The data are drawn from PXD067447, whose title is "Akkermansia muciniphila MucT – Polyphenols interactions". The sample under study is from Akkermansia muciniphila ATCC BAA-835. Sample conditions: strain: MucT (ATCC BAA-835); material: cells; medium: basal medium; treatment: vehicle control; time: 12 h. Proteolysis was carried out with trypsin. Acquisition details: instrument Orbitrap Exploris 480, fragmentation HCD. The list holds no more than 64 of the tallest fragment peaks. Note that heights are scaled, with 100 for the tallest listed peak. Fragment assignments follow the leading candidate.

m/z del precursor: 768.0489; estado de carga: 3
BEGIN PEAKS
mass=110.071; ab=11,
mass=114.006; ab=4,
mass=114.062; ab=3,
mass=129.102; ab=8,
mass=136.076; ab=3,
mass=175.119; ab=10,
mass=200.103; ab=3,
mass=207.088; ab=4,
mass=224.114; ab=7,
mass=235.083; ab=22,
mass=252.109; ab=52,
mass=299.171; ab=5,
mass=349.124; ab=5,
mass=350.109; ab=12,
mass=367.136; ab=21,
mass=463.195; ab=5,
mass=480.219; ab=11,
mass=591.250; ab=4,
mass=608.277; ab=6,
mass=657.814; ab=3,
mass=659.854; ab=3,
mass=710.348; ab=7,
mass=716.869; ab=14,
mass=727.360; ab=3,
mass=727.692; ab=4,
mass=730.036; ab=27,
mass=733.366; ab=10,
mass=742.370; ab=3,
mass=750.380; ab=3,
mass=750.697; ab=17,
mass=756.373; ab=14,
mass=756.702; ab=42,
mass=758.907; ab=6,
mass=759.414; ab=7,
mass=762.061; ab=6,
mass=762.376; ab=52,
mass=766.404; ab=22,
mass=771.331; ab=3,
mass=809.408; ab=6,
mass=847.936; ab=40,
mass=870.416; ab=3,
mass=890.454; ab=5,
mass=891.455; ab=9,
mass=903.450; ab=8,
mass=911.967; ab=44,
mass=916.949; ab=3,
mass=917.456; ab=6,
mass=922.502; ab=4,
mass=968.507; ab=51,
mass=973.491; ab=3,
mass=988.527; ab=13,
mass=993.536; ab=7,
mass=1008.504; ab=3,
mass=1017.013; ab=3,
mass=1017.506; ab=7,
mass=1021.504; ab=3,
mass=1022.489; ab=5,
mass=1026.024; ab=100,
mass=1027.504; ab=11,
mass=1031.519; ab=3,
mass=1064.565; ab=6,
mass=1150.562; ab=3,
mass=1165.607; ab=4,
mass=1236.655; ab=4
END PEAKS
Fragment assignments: [(175.12, "y1 +R"), (988.53, "y9"), (659.85, "y12²⁺ +SSR"), (716.87, "y13²⁺ +N"), (766.40, "y14²⁺ +V"), (847.94, "y15²⁺ +Y"), (911.97, "y16²⁺ +Q"), (968.51, "y17²⁺ +L"), (1026.02, "y18²⁺ +D"), (730.04, "y19³⁺ +H"), (252.11, "b2 +NH"), (367.14, "b3 +D"), (480.22, "b4 +L"), (608.28, "b5 +Q"), (771.33, "b6 +Y"), (870.42, "b7 +V"), (657.81, "b11²⁺"), (903.45, "y16-NH3²⁺"), (1017.01, "y18-H2O²⁺"), (1017.51, "y18-NH3²⁺"), (235.08, "b2-NH3"), (349.12, "b3-H2O"), (350.11, "b3-NH3"), (463.20, "b4-NH3"), (591.25, "b5-NH3"), (224.11, "a2"), (762.38, "prec-NH3³⁺"), (299.17, "int NAL"), (110.07, "Imm-H"), (136.08, "Imm-Y")]
Proposed peptides:
#1 NHDLQYVNSSRPSAM[Oxidation]NALLR | 80%
#2 NHDLQYVNSSRPSAMNSLLR | 10%
Different peptides fit this precursor.
Precursor neutral mass: 2301.125 Da